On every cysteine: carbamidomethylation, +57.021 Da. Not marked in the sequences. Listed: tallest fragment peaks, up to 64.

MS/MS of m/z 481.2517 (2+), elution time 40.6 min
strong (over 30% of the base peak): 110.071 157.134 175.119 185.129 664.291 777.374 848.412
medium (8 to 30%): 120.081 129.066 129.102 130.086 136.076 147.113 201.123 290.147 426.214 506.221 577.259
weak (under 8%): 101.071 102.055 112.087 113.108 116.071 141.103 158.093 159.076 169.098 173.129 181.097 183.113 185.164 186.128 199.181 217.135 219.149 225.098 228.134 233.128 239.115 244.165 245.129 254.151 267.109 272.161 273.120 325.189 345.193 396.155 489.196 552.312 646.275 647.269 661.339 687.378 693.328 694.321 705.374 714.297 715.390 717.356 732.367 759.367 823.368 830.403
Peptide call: IAISASEDR
Confidence: 99%
Elemental formula: C39H68N12O16 | Precursor mass error: +1.3 ppm | Bonds covered: 7 of 8 | Neutral mass: 960.489 Da
Explained peaks:
- imm E, 102.06
- imm R-NH3, 112.09
- a2, 157.13
- y1-NH3, 158.09
- internal-SA, 159.08
- internal-IS-CO, 173.13
- y1, 175.12
- internal-IS-H2O, 183.11
- b2, 185.13
- internal-IS, 201.12
- internal-AIS-H2O, 254.15
- internal-AIS, 272.16
- y2-NH3, 273.12
- y2, 290.15
- y4-NH3, 489.20
- y4, 506.22
- y5, 577.26
- y6-H2O, 646.28
- y6-NH3, 647.27
- y6, 664.29
- y7-H2O, 759.37
- y7, 777.37
- y8-H2O, 830.40
- y8, 848.41

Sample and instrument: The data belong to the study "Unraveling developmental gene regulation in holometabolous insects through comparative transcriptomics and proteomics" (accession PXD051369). The sample derives from Bombyx mori. The sample: material: whole animal; time: egg, freshly laid (white); stage: egg. enzyme=trypsin. Measured on Orbitrap Exploris 480 (HCD).